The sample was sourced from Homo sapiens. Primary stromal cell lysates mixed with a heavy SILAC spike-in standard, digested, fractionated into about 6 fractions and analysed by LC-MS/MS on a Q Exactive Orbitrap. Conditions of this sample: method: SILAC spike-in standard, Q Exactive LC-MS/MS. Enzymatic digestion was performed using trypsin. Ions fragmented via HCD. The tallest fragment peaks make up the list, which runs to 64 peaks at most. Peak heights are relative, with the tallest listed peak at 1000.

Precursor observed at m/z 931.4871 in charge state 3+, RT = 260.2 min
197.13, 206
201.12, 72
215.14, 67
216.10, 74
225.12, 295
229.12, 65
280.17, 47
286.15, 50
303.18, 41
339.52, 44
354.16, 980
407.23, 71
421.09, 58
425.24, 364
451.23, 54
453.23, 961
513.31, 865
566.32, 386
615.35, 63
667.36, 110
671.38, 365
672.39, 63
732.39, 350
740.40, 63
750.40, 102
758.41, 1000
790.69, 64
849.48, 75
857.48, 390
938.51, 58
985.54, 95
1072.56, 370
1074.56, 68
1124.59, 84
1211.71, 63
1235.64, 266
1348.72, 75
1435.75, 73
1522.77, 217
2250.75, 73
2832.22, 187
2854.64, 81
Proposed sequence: [-17.0265]-QIEVLTTVANAFSSLYSQVSGTPLQR (very strong)
Modified residues: cyclisation to pyroglutamate on the N-terminus | Molecular formula: C124H198N32O41 | Theoretical neutral mass: 2791.4392 Da | Bond coverage: 17 of 25 | Protein match: Protein ITPRID2 (ITPRID2, P28290) | Order not fixed by the main ion series: Q1-I2, T7-A9, N10-F12, G21-T22, P23-L24, Q25-R26
Peaks accounted for: 197.13 is a2 | 201.12 is TV internal | 215.14 is LT internal | 216.10 is SQ internal | 225.12 is b2 | 229.12 is EV internal | 286.15 is y2-NH3 | 303.18 is y2 | 354.16 is b3 | 425.24 is a4 | 453.23 is b4 | 513.31 is y4 | 566.32 is b5 | 667.36 is b6 | 671.38 is y6 | 740.40 is y7-H2O | 750.40 is b7-H2O | 758.41 is y7 | 849.48 is b8-H2O | 857.48 is y8 | 938.51 is b9 | 985.54 is y9 | 1072.56 is y10 | 1235.64 is y11 | 1348.72 is y12 | 1435.75 is y13 | 1522.77 is y14